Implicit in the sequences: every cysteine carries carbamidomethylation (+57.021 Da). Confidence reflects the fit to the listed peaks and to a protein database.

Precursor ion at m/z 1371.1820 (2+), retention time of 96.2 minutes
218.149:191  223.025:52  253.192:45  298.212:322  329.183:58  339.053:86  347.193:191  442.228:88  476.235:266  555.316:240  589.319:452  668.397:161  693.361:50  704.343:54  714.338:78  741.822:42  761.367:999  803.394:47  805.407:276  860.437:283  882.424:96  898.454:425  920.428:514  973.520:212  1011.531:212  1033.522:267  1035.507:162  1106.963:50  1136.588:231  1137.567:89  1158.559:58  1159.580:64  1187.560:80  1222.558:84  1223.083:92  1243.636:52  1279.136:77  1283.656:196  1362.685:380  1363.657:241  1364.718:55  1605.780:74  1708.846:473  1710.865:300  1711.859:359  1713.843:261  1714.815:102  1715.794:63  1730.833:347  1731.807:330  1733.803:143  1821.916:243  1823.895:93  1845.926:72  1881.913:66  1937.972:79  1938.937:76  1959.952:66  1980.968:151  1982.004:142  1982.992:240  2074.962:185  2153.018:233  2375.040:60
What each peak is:
| m/z | ion |
|---|---|
| 218.15 | y2 +AK |
| 347.19 | y3 +E |
| 476.24 | y4 +E |
| 589.32 | y5 +I |
| 704.34 | y6 +D |
| 761.37 | y7 +G |
| 860.44 | y8 +V |
| 973.52 | y9 +L |
| 1136.59 | y10 +Y |
| 1283.66 | y11 +F |
| 1708.85 | y15 |
| 1821.92 | y16 +L |
| 1158.56 | y20++ |
| 1222.56 | y22++ +AG |
| 1279.14 | y23++ +L |
| 298.21 | b3 +AIL |
| 555.32 | b6 +AGE |
| 668.40 | b7 +L |
| 805.41 | b8 +D[Cation:Na] |
| 920.43 | b9 +D |
| 1033.52 | b10 +L |
| 1605.78 | b15 |
| 1881.91 | b17 +YL |
| 1980.97 | b18 +V |
| 2153.02 | b20 +GD |
| 329.18 | y3-H2O |
| 1362.69 | precursor-NH3++ |
Candidate: AILAGELDDLPEQAFYLVGDIEEAK plus a sodium ion in place of a proton (+21.982 Da), site not determined
Confidence in the match: highly likely
Observed mass: 2740.349 Da

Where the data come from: Sample organism: Synechocystis sp. PCC 6803 substr. GT-S. Recorded for this sample: treatment: BS3 chemical cross-linking. Protease used: trypsin. The instrument in this experiment was Q Exactive HF.